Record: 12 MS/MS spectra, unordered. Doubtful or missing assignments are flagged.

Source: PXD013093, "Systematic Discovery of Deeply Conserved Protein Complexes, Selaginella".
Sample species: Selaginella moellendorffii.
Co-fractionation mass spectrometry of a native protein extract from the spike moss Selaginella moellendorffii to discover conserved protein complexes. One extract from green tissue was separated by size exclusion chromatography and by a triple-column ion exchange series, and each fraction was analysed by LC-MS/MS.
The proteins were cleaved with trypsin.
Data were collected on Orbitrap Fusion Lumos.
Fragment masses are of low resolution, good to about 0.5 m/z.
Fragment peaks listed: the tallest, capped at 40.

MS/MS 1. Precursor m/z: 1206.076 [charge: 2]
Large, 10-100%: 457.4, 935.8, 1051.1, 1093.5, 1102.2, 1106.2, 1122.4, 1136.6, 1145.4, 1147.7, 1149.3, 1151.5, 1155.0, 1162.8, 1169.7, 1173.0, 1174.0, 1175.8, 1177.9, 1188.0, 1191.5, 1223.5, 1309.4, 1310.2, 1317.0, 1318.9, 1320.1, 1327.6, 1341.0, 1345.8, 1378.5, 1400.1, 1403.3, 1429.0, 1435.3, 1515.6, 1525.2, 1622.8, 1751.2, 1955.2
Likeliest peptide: SSANVEDLAGM[+15.9949]SGAGLYDSIPNVK
Confidence: weak, 60%
Assignments: y4 457.4, y8 935.8, y23²⁺ 1162.8, b17-NH3 1622.8

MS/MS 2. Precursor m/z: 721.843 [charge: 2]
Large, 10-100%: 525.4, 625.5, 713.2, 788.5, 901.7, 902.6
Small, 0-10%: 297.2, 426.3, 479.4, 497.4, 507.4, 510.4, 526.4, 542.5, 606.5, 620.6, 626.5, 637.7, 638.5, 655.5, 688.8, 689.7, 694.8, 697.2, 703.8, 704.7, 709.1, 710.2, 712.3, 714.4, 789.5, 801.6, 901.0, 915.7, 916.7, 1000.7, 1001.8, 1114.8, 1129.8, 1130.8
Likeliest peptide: QGQEVLYDYAEK
Confidence: very strong, 99%
Chemical formula: C64H95N15O23
Assignments: b3-NH3 297.2, b4-NH3 426.3, y4 510.4, b5-NH3 525.4, b5-NH3 M+1 526.4, b5 542.5, y10-H2O²⁺ 620.6, y5 625.5, y5 M+1 626.5, b6-NH3 638.5, b6 655.5, precursor-H2O²⁺ 713.2, y6 788.5, y6 M+1 789.5, b7-NH3 801.6, y7 901.7, y7 M+1 902.6, b8-H2O 915.7, y8 1000.7, y8 M+1 1001.8, y9 1129.8, y9 M+1 1130.8

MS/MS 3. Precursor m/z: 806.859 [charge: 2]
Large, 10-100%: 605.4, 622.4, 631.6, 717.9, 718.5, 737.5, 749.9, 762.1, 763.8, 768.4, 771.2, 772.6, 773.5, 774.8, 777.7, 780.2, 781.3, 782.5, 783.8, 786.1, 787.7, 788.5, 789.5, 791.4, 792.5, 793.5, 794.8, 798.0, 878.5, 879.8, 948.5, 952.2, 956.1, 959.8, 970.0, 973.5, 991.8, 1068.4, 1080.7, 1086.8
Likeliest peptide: SYADNALSGDSQAGEK
Confidence: strong, 90%
Chemical formula: C65H101N19O29
Assignments: b6-NH3 605.4, b6 622.4, b7-NH3 718.5, y15²⁺ 763.8, y8 791.4, precursor-H2O²⁺ 798.0, y9 878.5, y10 991.8

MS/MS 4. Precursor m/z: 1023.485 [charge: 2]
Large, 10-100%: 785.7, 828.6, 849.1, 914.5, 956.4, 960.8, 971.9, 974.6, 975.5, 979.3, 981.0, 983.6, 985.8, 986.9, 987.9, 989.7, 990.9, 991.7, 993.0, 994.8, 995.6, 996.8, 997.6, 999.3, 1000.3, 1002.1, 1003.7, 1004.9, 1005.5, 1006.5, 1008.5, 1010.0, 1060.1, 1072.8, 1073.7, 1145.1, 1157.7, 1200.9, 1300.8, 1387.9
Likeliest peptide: TQTAEEDAGASAEPETLTPK
Confidence: strong, 90%
Chemical formula: C84H136N22O37
Assignments: y7 785.7, b8-H2O 828.6, y8 914.5, b10 974.6, b10 M+1 975.5, y9 985.8, y10 1072.8, y10 M+1 1073.7, y12 1200.9

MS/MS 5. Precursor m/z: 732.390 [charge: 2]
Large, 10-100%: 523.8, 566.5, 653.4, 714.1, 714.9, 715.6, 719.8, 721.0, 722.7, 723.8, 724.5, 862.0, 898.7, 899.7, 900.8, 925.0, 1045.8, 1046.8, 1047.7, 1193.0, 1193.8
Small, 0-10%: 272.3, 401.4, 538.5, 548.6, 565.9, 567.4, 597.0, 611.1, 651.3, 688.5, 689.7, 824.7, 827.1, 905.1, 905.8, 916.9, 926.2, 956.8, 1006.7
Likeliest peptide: SALFFPLETWPR
Confidence: very strong, 99%
Chemical formula: C72H102N16O17
Assignments: y2 or b3 272.3, b4-H2O 401.4, a5 538.5, b5-H2O 548.6, b5 566.5, b5 M+1 567.4, y9²⁺ 597.0, y5 688.5, precursor-H2O²⁺ 723.8, y7 898.7, y7 M+1 899.7, b8 905.8, b9 1006.7, y8 1045.8, y8 M+1 1046.8, y9 or b10 1193.0

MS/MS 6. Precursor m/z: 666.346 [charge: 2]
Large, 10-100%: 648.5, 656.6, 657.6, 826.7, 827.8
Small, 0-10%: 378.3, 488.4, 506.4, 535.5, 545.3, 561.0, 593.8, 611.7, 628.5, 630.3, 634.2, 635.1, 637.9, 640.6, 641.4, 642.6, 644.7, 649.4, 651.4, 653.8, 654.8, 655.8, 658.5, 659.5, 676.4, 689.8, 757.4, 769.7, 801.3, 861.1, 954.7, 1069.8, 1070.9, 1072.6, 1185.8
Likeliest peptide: FDDQGLPADLLK
Confidence: very strong, 99%
Chemical formula: C60H94N14O20
Assignments: b3 378.3, b4 506.4, b5-H2O 545.3, a6 648.5, y6 656.6, b6 676.4, y7 769.7, y8 826.7, y8 M+1 827.8, y9 954.7, y10 1069.8, y10 M+1 1070.9, b10 1072.6, b11 1185.8

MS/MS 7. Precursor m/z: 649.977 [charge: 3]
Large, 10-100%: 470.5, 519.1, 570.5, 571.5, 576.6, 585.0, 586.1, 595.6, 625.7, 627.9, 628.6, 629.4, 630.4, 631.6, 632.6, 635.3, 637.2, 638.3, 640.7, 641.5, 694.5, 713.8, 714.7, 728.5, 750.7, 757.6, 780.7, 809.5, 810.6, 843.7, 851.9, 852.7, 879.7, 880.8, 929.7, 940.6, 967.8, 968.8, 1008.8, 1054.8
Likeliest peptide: IKVDNPIVEMDGDEM[+15.9949]AR
Confidence: very strong, 99%
Chemical formula: C80H134N22O30S2
Assignments: b5 or b10²⁺ 570.5, y10²⁺ 585.0, b11²⁺ 627.9, y6 694.5, b7 780.7, y7 809.5, y7 M+1 810.6, b8 879.7, y8 940.6, b9 1008.8

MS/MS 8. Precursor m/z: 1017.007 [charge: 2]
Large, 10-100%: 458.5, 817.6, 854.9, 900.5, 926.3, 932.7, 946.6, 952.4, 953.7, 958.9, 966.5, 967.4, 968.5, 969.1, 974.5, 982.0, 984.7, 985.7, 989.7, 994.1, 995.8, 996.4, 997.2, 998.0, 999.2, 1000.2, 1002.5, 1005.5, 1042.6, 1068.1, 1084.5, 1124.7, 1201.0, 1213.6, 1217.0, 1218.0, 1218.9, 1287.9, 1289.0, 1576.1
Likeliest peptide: ALNM[+15.9949]ATQAPSGSQSSQPTIK
Confidence: weak, 45%
Assignments: y4 458.5, b8 817.6, b10-NH3 984.7, y12 1217.0, y12 M+1 1218.0, y13 1287.9, y13 M+1 1289.0, b16 1576.1

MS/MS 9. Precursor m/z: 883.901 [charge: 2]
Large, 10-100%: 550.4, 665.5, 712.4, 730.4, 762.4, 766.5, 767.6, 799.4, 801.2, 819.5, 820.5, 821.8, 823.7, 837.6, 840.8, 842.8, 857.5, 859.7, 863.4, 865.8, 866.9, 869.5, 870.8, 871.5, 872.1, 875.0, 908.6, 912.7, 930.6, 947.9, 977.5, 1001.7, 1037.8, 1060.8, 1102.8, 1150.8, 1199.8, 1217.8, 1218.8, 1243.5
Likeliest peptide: GMLEDALEAATDPDYR
Confidence: strong, 90%
Chemical formula: C74H115N19O29S
Assignments: y4 550.4, y5 665.5, b7 730.4, y6 766.5, y6 M+1 767.6, y7-H2O 819.5, y7-NH3 820.5, y7 837.6, b8 859.7, precursor-H2O²⁺ 875.0, y8 908.6, b9-H2O 912.7, b9 930.6, b10 1001.7, y9 1037.8, b11 1102.8, y10 1150.8, b12-H2O 1199.8, b12 1217.8, b12 M+1 1218.8

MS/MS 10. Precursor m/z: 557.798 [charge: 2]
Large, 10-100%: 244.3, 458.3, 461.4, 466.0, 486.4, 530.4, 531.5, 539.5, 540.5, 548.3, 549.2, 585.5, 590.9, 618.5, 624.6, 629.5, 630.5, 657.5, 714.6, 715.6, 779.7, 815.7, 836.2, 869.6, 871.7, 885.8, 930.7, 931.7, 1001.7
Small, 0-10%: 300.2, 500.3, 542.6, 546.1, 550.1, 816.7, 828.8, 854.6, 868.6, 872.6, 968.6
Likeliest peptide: IADWVNTAPK
Confidence: very strong, 99%
Chemical formula: C51H79N13O15
Assignments: y2 244.3, b3 300.2, y8²⁺ 466.0, b4 486.4, y5 530.4, y5 M+1 531.5, precursor-H2O²⁺ 549.2, b5 585.5, y6 629.5, y6 M+1 630.5, y7 815.7, y7 M+1 816.7, b8-NH3 854.6, b8 871.7, b8 M+1 872.6, y8 930.7, y8 M+1 931.7, b9 968.6, y9 1001.7

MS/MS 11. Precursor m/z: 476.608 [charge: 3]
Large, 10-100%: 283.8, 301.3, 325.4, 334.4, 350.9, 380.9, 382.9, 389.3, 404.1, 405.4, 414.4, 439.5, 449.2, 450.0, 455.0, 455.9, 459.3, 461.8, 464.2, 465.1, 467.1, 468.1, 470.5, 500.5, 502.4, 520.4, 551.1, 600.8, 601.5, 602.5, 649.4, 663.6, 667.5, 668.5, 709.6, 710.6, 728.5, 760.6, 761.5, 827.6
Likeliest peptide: EKLDELVVLNQK
Confidence: strong, 90%
Chemical formula: C63H110N16O21
Assignments: y5²⁺ 301.3, y6²⁺ 350.9, y3 389.3, b7-H2O²⁺ 405.4, b7²⁺ 414.4, b8-H2O²⁺ 455.0, b8²⁺ 464.2, y4 502.4, b9²⁺ or y9-H2O²⁺ 520.4, y5 601.5, y5 M+1 602.5, b6 728.5, b7 827.6

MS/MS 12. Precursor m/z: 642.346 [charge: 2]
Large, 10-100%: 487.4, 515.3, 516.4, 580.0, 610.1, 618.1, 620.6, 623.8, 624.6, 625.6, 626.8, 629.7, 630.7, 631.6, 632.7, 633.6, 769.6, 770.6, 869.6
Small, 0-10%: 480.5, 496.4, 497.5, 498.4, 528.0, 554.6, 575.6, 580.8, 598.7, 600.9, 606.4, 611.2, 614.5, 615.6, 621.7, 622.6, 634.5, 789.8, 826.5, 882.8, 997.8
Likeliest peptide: TGQDIPPSVIEK
Confidence: strong, 90%
Chemical formula: C56H94N14O20
Assignments: b5 515.3, b5 M+1 516.4, precursor-H2O²⁺ 633.6, y7 769.6, y7 M+1 770.6